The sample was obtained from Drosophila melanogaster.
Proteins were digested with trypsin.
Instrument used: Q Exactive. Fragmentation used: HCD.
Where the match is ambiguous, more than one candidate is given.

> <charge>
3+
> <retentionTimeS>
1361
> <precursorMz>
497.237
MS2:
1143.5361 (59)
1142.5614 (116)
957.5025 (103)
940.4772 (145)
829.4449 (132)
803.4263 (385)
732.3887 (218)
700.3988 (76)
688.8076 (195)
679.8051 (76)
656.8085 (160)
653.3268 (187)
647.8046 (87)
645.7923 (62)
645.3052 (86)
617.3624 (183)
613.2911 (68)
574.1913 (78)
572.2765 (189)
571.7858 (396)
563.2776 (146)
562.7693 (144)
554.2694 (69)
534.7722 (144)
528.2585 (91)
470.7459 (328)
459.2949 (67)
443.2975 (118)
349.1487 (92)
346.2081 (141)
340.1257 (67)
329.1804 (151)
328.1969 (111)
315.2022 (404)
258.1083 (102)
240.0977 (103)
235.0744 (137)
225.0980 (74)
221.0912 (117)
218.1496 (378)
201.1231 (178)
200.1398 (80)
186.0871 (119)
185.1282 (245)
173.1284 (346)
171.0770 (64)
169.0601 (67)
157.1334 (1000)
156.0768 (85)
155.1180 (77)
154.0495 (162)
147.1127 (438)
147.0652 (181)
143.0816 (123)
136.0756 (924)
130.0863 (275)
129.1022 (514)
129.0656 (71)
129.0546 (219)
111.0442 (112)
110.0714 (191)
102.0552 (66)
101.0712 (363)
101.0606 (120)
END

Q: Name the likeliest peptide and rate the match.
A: LSM(ox)SN(deam)HADGTIQAK
Certainty: confident, 99%

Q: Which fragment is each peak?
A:
mz,ion
147.1127,y1
218.1496,y2
346.2081,y3
459.2949,y4
617.3624,y6
732.3887,y7
803.4263,y8
940.4772,y9
470.7459,y9++
528.2585,y10++
688.8076,y13++
201.1231,b2
129.1022,y1-H2O
130.0863,y1-NH3
200.1398,y2-H2O
328.1969,y3-H2O
329.1804,y3-NH3
562.7693,y11-H2O++
656.8085,y13-CH4SO++
679.8051,y13-H2O++
173.1284,a2
340.1257,internal SN(deam)H
101.0712,imm(Q)
110.0714,imm(H)

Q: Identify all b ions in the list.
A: b2.

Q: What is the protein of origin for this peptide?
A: LD25519p (CG18259, A9UN96), residues 138 to 151; it is shared, with other genes numbering 2.